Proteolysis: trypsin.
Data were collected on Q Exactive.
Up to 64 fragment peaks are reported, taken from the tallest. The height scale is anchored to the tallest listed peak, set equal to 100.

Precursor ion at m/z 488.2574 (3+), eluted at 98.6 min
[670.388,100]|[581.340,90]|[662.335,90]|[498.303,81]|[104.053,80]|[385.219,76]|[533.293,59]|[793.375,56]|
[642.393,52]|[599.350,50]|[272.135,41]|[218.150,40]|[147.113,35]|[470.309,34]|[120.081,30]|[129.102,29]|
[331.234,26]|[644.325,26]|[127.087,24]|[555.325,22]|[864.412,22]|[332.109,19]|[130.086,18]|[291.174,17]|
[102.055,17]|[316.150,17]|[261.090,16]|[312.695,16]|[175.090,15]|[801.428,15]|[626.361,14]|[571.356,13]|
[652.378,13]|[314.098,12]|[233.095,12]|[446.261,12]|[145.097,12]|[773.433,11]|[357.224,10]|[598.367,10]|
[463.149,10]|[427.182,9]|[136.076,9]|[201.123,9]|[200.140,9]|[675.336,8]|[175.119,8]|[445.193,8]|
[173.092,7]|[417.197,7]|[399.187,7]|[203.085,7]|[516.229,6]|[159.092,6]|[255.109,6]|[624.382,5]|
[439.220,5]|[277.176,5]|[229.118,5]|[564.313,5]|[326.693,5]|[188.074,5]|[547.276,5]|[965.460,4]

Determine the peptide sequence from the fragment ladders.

For precursor m/z 488.2574 and charge 3+: neutral mass 1461.750 Da.

y series, C-terminal end first, starting from the mass of water plus a proton (19.018):
y1 147.113: +128.095 = K
y2 218.150: +71.037 = A
y3 331.234: +113.084 = L/I
y4 446.261: +115.027 = D
y5 533.293: +87.032 = S
y6 662.335: +129.042 = E
y7 793.375: +131.040 = M
y8 864.412: +71.037 = A
y9 965.460: +101.048 = T
Interval from the last y ion to the full peptide (MH+): 497.30 = an open gap

The b series is read from the N-terminus and starts from a proton (1.007):
b2 272.135: +271.128 = a mass that would fit D + R
b3 385.219: +113.084 = L/I
b4 498.303: +113.084 = L/I
b5 599.350: +101.047 = T
b6 670.388: +71.038 = A
b7 801.428: +131.040 = M

Partial sequence: (271.128 Da)LLTAMESDLAK. Mass does not tell L from I, so L stands for either.

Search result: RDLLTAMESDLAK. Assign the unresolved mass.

RD accounts for the 271.128 gap (calc. 271.128).
Total: 1461.750 Da calculated, 1461.750 Da from the precursor.

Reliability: confident
Fragment assignments:
mz,ion
670.388,b_6
581.340,b_5-H2O
662.335,y_6
498.303,b_4
104.053,imm(M)
385.219,b_3
533.293,y_5
793.375,y_7
642.393,a_6
599.350,b_5
272.135,b_2
218.150,y_2
147.113,y_1
470.309,a_4
129.102,y_1-H2O
331.234,y_3
644.325,y_6-H2O
864.412,y_8
332.109,int ESD
130.086,y_1-NH3
291.174,b_5-H2O++
102.055,imm(E)
316.150,int SDL
261.090,int ME
175.090,int AM-CO
801.428,b_7
571.356,a_5
652.378,b_6-H2O
314.098,int ESD-H2O
233.095,int ME-CO
446.261,y_4
145.097,int TA-CO
773.433,a_7
357.224,a_3
463.149,int MESD
201.123,y_2-NH3
200.140,y_2-H2O
445.193,int ESDL
173.092,int TA
203.085,int AM
255.109,b_2-NH3
229.118,int DL
326.693,b_6-H2O++
965.460,y_9